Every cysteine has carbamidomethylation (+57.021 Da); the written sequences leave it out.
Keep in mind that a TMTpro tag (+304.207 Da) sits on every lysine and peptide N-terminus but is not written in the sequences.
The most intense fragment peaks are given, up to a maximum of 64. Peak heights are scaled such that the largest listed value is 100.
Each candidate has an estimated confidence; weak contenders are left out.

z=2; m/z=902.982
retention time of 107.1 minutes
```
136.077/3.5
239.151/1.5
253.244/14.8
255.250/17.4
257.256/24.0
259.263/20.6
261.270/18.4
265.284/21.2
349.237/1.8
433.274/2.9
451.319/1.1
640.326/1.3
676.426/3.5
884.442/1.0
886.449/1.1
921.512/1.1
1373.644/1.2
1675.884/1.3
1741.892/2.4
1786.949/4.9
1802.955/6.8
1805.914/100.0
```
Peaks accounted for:
y3 676.426
imm(Y) 136.077
b3 640.326
y1 451.319
y5 921.512
b5 884.442
First choice: GYDMLMNPQK
Conf.: probable
PTMs: only the fixed ones
Theoretical neutral mass: 1803.9509 Da
Explained intensity: 5%
Backbone bonds with an ion: 4 of 9
Protein: Protein arginine methyltransferase NDUFAF7 (Ndufaf7, A0A9J7GFV5)
Protein's organism: Cricetulus griseus
Precursor neutral mass: 1803.949 Da
Order not shown by the fragments: G1-D3, M4-L5, M6-N7, P8-Q9

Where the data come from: Organism: Cricetulus griseus. Sample conditions: run type: fraction series; strain: CHO-K1 GS; material: cells; extract: tryptic peptides, high pH reversed-phase fraction; fraction: fraction 3. Cleaved with trypsin. Measured on timsTOF Pro.